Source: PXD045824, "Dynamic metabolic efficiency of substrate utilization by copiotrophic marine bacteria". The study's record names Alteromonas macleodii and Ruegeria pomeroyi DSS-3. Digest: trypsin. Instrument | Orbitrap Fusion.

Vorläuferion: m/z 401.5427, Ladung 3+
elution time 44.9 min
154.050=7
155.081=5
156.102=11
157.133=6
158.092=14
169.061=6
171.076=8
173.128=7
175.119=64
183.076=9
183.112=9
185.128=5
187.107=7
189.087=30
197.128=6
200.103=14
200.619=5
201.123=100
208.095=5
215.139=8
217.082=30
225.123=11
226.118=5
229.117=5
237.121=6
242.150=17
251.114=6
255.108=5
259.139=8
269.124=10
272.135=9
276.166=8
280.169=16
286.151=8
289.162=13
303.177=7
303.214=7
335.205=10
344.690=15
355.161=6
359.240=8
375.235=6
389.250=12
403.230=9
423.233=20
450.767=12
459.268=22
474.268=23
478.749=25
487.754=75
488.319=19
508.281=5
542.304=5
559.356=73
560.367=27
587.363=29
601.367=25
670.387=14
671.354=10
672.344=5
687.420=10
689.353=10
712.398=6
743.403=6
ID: DIERETGLNR
Match confidence: 99%
Mods: none | Chemical formula: C48H83N17O19 | Calculated monoisotopic mass: 1201.6051 Da | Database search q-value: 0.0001 | Species: Ruegeria pomeroyi | Observed mass: 1201.606 Da | Stretches of unproven order: D1-I2, E5-T6, G7-L8
Labelled peaks:
| m/z | ion |
|---|---|
| 158.092 | y1-NH3 |
| 175.119 | y1 |
| 201.123 | a2 |
| 229.117 | b2 |
| 272.135 | y2-NH3 |
| 289.162 | y2 |
| 423.233 | y7++ |
| 459.268 | y4 |
| 478.749 | y8-H2O++ |
| 487.754 | y8++ |
| 542.304 | y5-H2O |
| 689.353 | y6 |